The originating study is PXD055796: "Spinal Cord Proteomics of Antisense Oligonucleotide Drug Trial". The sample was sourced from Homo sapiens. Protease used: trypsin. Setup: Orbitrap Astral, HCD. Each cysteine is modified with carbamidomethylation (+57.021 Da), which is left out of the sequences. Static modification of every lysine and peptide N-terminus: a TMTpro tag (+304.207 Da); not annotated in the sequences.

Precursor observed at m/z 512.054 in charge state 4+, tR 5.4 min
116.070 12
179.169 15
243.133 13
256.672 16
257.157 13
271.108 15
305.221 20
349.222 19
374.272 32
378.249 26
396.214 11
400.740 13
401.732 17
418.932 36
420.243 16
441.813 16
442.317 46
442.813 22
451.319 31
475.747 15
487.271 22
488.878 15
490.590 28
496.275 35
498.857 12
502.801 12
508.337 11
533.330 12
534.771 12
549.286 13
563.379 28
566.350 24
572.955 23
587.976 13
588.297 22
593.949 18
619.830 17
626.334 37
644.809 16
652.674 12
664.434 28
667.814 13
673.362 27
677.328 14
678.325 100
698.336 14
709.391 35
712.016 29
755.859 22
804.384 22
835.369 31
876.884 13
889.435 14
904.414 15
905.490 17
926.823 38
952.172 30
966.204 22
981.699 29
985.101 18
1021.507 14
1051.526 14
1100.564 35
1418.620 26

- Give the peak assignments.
  - 451.319: y1
- 442.317: y2^2+
- 498.857: y3^2+
- 563.379: y4^2+
- 418.932: y5^3+
- 420.243: b1
- 549.286: b2
- 678.325: b3

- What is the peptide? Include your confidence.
  DEELEEIKK (very strong)

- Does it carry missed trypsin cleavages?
  Missed sites: 1, after K8.

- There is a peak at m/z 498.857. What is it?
  The ion observed at m/z 498.857 is y3^2+. It represents the last 3 residues (IKK), charge 2+.

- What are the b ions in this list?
  b1, b2 and b3.

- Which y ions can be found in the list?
  y1, y2, y3, y4 and y5.